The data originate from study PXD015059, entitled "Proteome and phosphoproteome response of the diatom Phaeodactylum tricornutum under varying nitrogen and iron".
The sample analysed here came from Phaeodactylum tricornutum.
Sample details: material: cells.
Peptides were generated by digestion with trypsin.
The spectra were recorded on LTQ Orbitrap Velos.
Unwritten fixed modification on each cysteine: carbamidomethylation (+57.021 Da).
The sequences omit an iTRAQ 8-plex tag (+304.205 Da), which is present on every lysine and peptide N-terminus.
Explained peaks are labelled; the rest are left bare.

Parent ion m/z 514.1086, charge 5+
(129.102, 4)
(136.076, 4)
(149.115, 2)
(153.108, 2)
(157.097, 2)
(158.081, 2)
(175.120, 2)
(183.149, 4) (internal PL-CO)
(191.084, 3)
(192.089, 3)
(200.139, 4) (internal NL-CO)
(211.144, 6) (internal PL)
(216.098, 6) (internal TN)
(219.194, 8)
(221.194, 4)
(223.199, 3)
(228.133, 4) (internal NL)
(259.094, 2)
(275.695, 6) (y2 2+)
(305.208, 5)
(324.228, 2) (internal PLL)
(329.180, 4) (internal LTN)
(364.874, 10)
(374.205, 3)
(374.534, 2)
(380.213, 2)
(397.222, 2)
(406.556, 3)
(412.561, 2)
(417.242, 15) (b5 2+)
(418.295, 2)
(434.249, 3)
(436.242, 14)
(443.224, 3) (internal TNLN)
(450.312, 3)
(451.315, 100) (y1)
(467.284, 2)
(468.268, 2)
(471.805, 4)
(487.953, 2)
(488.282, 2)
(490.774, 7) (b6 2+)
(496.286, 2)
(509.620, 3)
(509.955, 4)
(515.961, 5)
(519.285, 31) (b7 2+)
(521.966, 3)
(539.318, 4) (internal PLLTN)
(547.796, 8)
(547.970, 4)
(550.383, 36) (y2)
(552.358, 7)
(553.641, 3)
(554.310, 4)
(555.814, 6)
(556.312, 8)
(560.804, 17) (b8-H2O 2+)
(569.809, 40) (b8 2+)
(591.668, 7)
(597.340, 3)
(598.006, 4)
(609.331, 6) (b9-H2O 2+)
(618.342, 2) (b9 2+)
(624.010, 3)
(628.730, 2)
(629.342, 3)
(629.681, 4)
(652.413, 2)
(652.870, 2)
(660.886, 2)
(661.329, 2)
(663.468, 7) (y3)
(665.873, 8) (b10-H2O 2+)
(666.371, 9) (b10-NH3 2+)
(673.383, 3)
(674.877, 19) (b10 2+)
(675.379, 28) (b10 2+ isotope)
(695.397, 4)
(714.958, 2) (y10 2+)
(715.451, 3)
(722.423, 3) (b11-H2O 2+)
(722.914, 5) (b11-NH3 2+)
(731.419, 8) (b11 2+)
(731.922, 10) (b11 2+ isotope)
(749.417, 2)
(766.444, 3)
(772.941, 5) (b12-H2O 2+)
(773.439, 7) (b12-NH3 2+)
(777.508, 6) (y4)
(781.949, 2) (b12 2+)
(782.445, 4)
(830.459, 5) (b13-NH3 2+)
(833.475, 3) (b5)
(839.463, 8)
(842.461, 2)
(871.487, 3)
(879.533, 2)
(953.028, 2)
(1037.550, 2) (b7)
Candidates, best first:
1) RSAVDFGTPLLTNLNLVK: 0.99
Modifications: only the fixed ones | Molecular formula: C102[13C]14H196N30[15N]2O32 | Theoretical neutral mass: 2565.5104 Da | Matched intensity: 65% | Bonds covered: 12 of 17 | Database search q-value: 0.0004 | From protein: Carbamoyl phosphate synthase arginine-specific large chain (PHATRDRAFT_24195, B7GEG8) | Protein positions: 1404-1421